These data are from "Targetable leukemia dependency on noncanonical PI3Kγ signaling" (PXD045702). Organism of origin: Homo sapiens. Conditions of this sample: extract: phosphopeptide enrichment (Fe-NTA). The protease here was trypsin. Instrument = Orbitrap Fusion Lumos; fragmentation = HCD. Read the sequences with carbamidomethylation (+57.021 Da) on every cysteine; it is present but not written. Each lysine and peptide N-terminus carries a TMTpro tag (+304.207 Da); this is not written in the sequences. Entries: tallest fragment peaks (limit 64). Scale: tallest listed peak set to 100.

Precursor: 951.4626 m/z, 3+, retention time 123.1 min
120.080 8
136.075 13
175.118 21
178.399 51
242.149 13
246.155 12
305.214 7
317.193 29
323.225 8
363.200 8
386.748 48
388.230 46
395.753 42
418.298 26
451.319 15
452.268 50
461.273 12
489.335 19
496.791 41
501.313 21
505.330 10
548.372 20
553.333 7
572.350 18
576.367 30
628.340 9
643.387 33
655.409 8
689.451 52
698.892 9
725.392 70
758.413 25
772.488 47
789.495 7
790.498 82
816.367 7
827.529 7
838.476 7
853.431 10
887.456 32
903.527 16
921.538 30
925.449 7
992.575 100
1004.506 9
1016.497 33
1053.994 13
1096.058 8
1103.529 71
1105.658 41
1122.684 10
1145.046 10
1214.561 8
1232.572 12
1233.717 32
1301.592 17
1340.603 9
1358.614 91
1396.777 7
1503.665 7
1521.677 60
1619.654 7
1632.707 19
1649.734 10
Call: LSAITMALQYGS[Phospho]ESEEDAALAAAR
Confidence: 99%
Close rivals: none close
Monoisotopic mass: 2851.3635 Da
Matched intensity: 67%
Bond coverage: 22 of 23
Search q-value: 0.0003
Protein's organism: Homo sapiens
Precursor neutral mass: 2851.366 Da
Marked peaks: 136.075 = Imm-Y | 175.118 = y1 | 242.149 = internal-LQ | 246.155 = y2 | 305.214 = intact tag | 317.193 = y3 | 388.230 = y4 | 418.298 = b1 | 501.313 = y5 | 505.330 = b2 | 548.372 = a3 | 572.350 = y6 | 576.367 = b3 | 643.387 = y7 | 689.451 = b4 | 758.413 = y8 | 772.488 = b5-H2O | 790.498 = b5 | 887.456 = y9 | 903.527 = b6-H2O | 921.538 = b6 | 992.575 = b7 | 1016.497 = y10 | 1103.529 = y11 | 1105.658 = b8 | 1214.561 = y12-H2O | 1232.572 = y12 | 1233.717 = b9 | 1301.592 = y13-H3PO4 | 1358.614 = y14-H3PO4 | 1396.777 = b10 | 1521.677 = y15-H3PO4 | 1619.654 = y15 | 1649.734 = y16-H3PO4